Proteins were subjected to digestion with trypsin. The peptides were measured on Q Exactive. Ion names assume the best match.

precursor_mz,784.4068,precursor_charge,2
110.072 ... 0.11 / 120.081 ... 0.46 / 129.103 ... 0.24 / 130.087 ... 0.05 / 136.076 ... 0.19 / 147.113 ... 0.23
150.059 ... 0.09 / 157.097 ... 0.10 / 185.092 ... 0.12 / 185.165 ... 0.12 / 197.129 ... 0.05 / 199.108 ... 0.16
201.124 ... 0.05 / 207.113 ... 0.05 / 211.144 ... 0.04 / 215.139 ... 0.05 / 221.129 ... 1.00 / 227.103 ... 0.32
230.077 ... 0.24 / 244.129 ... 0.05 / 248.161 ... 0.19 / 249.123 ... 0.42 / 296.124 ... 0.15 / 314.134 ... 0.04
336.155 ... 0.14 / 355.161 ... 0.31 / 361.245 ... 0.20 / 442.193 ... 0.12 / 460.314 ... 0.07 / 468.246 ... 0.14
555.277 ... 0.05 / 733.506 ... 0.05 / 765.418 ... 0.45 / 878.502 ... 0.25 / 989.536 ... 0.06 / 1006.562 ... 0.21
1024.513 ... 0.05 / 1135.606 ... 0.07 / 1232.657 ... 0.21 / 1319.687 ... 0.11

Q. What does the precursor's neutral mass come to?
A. Using (m/z − 1.00728) × 2, the mass is 1566.799 Da.

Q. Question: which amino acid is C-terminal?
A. The residue is lysine (K).

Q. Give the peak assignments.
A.
120.081  imm(F)
129.103  y1-H2O
130.087  y1-NH3
147.113  y1
157.097  int. SP-CO
185.092  int. SP
197.129  int. LT-H2O
199.108  int. PE-CO
201.124  int. IS
215.139  int. LT
221.129  a2
227.103  int. PE
248.161  y2
249.123  b2
296.124  int. SPE-H2O
314.134  int. SPE
336.155  b3
355.161  int. PEQ
361.245  y3
442.193  int. SPEQ
460.314  y4
468.246  int. PEQI
555.277  int. PEQIS
765.418  y7
878.502  y8
989.536  y9-NH3
1006.562  y9
1135.606  y10
1232.657  y11
1319.687  y12

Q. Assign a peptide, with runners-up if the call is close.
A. TFSPEQISSMVLTK - near certain, 99%

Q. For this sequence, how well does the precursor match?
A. Calculated m/z: 784.4054; error: +1.7 ppm.

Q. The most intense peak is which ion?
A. The peak at m/z 221.129 belongs to a2, i.e. the first 2 residues (TF), charge 1+, minus CO.

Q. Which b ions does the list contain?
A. b2 and b3.